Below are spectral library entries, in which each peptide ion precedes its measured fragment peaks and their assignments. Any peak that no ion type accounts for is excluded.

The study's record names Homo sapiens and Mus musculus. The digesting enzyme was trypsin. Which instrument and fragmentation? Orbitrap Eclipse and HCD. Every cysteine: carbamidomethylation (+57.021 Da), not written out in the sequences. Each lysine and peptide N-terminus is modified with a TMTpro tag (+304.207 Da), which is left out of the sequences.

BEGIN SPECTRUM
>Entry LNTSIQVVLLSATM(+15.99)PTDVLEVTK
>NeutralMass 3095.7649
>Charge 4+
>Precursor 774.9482
m/z  height  Annotation
552.3681  999  y2
720.4213  731  b4
451.3203  639  y1
961.5634  606  b6
833.5054  516  b5
702.4109  479  b4-H2O
651.4365  380  y3
1060.6322  323  b7
780.4786  322  y4
314.1347  258  int PTD
893.5625  224  y5
1159.7010  200  b8
413.2033  166  int PTDV
633.3895  164  b3
242.1498  133  int IQ
1272.7853  132  b9
1305.7588  121  y9
532.3420  116  b2
418.2987  109  b1
305.2145  96  whole tag
815.4948  92  b5-H2O
526.2873  90  int PTDVL
201.1232  85  int SI
243.1339  74  int LE
296.1241  74  int PTD-H2O
762.4682  73  y4-H2O
655.3299  70  int PTDVLE
805.5104  63  a5
228.1341  59  int QV
1385.8683  50  b10
461.1702  48  int M(+15.99)PTD
992.6311  47  y6
183.1127  47  int SI-H2O
249.0901  47  int TM(+15.99)
615.3789  46  b3-H2O
200.1392  45  int QV-CO
199.1803  43  int LL-CO
933.5688  42  a6
213.1597  41  int VL
342.2025  40  int VLE
327.2027  40  int QVV
199.1075  39  int PT
407.1598  38  int SATM(+15.99)
231.0797  38  int TM(+15.99)-H2O
215.1389  35  int LE-CO
227.1751  35  int LL
692.4270  33  a4
245.0953  31  int M(+15.99)P
1107.6582  30  y7
390.3036  28  a1
185.1647  28  int VL-CO
276.6873  28  y2^2
181.0969  27  int PT-H2O
534.3573  27  y2-H2O
328.1868  25  int DVL
440.2868  24  int IQVV
END SPECTRUM
Probability correct: 99%